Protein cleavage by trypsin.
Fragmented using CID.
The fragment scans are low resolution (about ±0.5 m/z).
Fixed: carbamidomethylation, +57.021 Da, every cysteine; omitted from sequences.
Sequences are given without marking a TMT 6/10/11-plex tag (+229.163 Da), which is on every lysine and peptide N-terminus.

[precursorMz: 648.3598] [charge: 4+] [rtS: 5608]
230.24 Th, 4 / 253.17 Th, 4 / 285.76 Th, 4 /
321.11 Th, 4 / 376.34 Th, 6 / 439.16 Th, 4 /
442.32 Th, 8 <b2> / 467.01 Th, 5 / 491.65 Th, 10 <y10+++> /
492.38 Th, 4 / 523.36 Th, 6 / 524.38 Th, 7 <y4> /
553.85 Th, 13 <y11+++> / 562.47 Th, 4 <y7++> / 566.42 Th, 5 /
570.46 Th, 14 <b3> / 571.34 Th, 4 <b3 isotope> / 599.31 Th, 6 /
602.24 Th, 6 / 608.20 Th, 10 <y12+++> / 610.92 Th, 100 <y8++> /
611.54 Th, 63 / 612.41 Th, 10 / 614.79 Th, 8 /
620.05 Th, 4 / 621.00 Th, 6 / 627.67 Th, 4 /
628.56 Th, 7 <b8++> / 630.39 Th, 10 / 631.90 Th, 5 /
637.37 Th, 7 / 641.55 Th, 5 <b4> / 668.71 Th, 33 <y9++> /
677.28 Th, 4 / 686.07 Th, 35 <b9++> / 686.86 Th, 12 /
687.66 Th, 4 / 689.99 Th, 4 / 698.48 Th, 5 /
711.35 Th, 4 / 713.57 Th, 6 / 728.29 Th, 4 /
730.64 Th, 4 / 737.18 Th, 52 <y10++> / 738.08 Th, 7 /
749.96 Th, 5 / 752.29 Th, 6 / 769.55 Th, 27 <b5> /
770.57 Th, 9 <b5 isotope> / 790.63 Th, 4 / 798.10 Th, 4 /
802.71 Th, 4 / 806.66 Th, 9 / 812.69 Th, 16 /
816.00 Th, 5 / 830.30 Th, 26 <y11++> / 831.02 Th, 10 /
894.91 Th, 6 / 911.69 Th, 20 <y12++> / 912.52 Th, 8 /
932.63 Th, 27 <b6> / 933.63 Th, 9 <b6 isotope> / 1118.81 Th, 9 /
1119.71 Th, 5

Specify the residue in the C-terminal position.
R, that is, arginine.

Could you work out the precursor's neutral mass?
2589.410 Da, i.e. (m/z − 1.00728) × 4.

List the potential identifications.
LVQAQYWHDPIKESVYR
Assignment confidence: 99%
Close rivals: -

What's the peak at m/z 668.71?
At m/z 668.71 the ion is y9++, which denotes the last 9 residues (DPIKESVYR), charge 2+.

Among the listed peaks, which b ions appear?
b2, b3, b4, b5, b6, b8 and b9.